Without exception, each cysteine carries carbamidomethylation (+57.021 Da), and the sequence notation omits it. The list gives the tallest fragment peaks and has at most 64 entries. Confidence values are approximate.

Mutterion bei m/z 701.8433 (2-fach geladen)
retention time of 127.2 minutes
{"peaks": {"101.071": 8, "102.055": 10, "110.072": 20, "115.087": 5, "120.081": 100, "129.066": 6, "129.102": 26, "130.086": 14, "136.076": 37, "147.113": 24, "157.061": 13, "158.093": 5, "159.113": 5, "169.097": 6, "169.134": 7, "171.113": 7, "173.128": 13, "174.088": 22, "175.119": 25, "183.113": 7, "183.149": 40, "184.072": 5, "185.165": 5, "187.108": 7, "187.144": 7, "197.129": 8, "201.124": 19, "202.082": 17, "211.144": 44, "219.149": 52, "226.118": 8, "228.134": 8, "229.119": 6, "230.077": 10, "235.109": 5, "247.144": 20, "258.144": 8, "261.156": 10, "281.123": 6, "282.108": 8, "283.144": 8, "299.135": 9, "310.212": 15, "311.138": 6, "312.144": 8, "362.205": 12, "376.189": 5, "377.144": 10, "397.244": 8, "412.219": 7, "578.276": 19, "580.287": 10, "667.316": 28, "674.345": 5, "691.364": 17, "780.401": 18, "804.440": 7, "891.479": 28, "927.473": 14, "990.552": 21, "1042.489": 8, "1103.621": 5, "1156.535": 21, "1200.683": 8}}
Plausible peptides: {"FVNDFISGFNSR": "99%"}
PTMs: none; Chemical formula: C64H91N17O19; Theoretical neutral mass: 1401.6677 Da; Intensity explained: 34%; Source protein: Serrate RNA effector molecule homolog (srrt-1, Q966L5); Taxon: Caenorhabditis elegans; Measured neutral mass: 1401.672 Da; Residues the ladder does not order: F1-V2, G8-F9, N10-S11
Peak identities: 120.08 (Imm-F), 158.09 (y1-NH3), 175.12 (y1), 219.15 (a2), 247.14 (b2), 258.14 (internal ISG), 376.19 (y3), 377.14 (internal NDF), 580.29 (y5), 667.32 (y6), 780.40 (y7), 927.47 (y8), 1042.49 (y9), 1156.54 (y10)
Another precursor seems to contribute: NSPLVSILSETNK/2 at m/z 701.39, with 147.11 (y1), 202.08 (b2), 261.16 (y2), 299.14 (b3), 362.21 (y3), 412.22 (b4), 578.28 (y5), 691.36 (y6), 891.48 (y8), 990.55 (y9), 1200.68 (y11)

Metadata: The study's record names Caenorhabditis elegans and Homo sapiens. Proteins were digested with trypsin. Instrument: Q Exactive HF (fragmentation by HCD).